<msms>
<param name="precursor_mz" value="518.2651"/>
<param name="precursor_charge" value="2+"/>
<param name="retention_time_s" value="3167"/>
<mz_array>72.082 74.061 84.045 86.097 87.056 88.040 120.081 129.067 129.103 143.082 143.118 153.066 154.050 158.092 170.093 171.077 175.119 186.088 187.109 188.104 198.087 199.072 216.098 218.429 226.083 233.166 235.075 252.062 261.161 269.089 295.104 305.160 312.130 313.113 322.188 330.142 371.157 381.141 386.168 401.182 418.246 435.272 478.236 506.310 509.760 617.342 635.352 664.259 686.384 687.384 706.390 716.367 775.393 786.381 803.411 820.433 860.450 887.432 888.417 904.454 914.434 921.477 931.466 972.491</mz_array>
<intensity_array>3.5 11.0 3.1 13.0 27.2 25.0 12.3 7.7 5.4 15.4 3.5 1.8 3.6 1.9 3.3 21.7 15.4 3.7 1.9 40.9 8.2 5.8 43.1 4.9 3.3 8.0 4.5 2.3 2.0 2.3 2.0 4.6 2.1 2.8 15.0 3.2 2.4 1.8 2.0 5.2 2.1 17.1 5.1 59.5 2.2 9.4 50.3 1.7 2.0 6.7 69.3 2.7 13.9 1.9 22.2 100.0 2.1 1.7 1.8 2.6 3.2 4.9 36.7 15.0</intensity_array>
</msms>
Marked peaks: y1 at 175.12, y2 at 322.19, y3 at 435.27, y4 at 506.31, y5 at 635.35, y6 at 706.39, y7 at 820.43, y8 at 921.48, b2 at 216.10, b3 at 330.14, b4 at 401.18, y1-NH3 at 158.09, y2-NH3 at 305.16, y3-NH3 at 418.25, y5-H2O at 617.34, y7-NH3 at 803.41, y8-NH3 at 904.45, b2-H2O at 198.09, b2-NH3 at 199.07, b3-H2O at 312.13, b3-NH3 at 313.11, a1 at 87.06, a2 at 188.10, internal-NA at 186.09, internal-LF-CO at 233.17, internal-LF at 261.16, internal-NAEA at 386.17, imm T at 74.06, imm E-H2O at 84.05, imm L/I at 86.10, imm F at 120.08
Proposed sequence: NTNAEALFR
Assignment confidence: 99%
Alternative assignments: none
Monoisotopic mass: 1034.5145 Da; Precursor error: +1.1 ppm; Intensity explained: 73%; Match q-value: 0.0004; Protein match: Enhancer of filamentation 1 (NEDD9, Q14511); Position in protein: 550-558

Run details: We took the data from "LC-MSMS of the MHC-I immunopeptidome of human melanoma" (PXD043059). The biological material was derived from Homo sapiens. Conditions of this sample: extract: MHC class I immunoprecipitated peptides. Which protease was used? None; the peptides were measured undigested. Acquisition instrument: orbitrap.